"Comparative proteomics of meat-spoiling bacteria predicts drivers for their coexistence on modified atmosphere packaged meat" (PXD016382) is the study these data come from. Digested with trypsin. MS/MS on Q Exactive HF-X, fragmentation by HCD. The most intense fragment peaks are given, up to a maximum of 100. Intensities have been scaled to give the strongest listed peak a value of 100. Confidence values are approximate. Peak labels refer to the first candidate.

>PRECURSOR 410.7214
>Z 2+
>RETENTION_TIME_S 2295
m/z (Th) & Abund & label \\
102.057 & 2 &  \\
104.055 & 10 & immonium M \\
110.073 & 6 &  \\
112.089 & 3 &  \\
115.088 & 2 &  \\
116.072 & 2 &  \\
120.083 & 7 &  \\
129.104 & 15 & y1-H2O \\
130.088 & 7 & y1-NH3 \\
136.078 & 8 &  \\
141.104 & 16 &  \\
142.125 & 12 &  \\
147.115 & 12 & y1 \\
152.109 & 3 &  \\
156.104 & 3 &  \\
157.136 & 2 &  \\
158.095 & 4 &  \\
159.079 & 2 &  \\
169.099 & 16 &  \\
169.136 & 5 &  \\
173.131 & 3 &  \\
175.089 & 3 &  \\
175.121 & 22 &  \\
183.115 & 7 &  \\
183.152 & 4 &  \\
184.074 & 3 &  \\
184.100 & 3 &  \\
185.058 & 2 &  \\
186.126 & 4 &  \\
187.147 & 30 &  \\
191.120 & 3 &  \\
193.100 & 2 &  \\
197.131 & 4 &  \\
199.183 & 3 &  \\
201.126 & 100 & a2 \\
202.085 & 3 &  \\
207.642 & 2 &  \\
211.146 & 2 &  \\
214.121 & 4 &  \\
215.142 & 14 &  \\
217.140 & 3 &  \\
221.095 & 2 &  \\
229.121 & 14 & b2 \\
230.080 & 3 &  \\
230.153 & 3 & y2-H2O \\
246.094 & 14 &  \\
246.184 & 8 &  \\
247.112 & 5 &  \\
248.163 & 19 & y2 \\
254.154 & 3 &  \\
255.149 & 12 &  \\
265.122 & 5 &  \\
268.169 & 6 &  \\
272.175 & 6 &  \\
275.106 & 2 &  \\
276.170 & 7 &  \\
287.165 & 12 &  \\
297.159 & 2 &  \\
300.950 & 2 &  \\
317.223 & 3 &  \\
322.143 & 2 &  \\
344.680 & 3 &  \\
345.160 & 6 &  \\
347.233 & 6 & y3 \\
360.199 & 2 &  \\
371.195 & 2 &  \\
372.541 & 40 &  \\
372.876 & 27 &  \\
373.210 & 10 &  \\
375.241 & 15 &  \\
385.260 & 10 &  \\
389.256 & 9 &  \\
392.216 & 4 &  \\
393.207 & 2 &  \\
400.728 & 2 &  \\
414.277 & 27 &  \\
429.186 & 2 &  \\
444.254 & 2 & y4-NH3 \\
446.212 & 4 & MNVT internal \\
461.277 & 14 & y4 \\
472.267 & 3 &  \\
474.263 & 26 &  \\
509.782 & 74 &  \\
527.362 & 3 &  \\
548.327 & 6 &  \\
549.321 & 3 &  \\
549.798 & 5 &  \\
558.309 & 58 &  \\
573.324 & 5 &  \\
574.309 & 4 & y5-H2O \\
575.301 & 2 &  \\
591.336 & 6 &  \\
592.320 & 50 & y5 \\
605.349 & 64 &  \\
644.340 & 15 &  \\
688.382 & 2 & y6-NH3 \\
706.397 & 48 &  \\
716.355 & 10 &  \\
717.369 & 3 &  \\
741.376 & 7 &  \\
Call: DLMNVTK (prob. 95%)
Modified residues: none
Elemental formula: C34H61N9O12S
Theoretical neutral mass: 819.4160 Da
Intensity explained: 25%
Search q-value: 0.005
Source protein: Chorismate mutase (RAK27_03265, A0AAW9K2J4)
Protein's organism: Carnobacterium maltaromaticum
Neutral mass: 819.428 Da
Residues the ladder does not order: D1-L2
Looks chimeric with: ITGYLPR (2+, m/z 410.25): y1 175.12, b2 215.14, y2 272.18, y3 385.26, y4 548.33, y5 605.35, y6 706.40